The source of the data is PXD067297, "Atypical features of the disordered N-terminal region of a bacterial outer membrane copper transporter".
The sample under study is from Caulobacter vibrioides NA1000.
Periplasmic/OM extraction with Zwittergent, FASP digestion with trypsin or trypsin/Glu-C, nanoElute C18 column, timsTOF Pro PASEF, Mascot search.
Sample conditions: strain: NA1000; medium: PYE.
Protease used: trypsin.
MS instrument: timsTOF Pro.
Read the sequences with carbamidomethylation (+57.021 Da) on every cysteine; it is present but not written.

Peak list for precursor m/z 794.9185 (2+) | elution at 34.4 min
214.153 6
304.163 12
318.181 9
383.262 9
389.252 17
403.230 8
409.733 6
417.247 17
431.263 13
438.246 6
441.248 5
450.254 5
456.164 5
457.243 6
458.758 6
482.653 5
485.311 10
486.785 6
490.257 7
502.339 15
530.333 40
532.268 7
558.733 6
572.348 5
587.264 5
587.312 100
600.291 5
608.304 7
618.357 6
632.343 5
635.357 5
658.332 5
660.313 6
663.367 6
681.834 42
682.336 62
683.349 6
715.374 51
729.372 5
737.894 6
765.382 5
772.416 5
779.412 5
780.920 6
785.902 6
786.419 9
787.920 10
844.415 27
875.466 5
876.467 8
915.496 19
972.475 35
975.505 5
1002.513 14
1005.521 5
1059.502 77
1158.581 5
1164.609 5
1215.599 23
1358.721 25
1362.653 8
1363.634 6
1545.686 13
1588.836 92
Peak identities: {"y2": 304.163, "y3": 403.230, "y4": 490.257, "y5": 587.312, "y6": 715.374, "y7": 844.415, "y8": 972.475, "y9": 1059.502, "y10": 1158.581, "y11": 1215.599, "y11++": 608.304, "y12": 1362.653, "y12++": 681.834, "b4": 431.263, "b5": 530.333, "b9": 1002.513, "y13-H2O++": 729.372, "a5": 502.339, "precursor-H2O++": 785.902, "precursor-NH3++": 786.419, "precursor": 1588.836, "LFG internal": 318.181, "LFGV internal": 417.247, "y12++ isotope": 682.336}
ID: ILFGVSQEQPSVER
Assignment confidence: confident
Molecular formula: C70H113N19O23; Taxon: Caulobacter vibrioides; Measured neutral mass: 1587.822 Da; Specificity: one end was not made by the enzyme